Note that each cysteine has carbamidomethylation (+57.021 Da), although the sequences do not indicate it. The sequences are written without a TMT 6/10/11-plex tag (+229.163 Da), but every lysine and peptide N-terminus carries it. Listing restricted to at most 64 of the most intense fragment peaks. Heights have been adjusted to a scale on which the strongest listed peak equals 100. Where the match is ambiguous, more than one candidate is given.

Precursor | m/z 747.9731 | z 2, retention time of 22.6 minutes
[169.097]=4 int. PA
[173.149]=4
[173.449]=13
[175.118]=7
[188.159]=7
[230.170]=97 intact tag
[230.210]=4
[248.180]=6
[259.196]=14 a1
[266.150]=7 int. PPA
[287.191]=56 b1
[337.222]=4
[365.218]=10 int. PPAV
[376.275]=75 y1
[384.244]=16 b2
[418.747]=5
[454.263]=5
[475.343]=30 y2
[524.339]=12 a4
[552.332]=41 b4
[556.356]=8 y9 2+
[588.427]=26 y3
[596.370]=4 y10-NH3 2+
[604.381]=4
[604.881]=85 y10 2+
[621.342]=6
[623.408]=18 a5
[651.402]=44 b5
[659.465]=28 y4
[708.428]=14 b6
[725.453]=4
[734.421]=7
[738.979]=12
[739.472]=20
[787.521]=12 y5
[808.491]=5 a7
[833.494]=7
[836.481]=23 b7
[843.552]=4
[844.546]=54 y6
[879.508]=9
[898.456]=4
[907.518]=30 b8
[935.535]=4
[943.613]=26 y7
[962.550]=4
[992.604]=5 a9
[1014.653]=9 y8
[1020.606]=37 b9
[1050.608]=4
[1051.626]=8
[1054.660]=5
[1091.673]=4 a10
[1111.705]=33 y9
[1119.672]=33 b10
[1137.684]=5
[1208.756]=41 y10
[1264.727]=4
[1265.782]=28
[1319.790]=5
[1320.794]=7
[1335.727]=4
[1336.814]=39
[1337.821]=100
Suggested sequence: GPPAVGQALVK - firm, 99%
PTMs: only the fixed ones | Chemical formula: C63[13C]8H121N15[15N]2O17 | Monoisotopic mass: 1493.9335 Da | Error: -1.3 ppm | Matched intensity: 72% | Order not fixed by the main ion series: none

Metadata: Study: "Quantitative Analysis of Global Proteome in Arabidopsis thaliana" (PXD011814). Origin (species): Arabidopsis thaliana. Sample details: material: seedling. Protein digestion was performed with trypsin. Acquisition details: instrument Q Exactive, fragmentation HCD.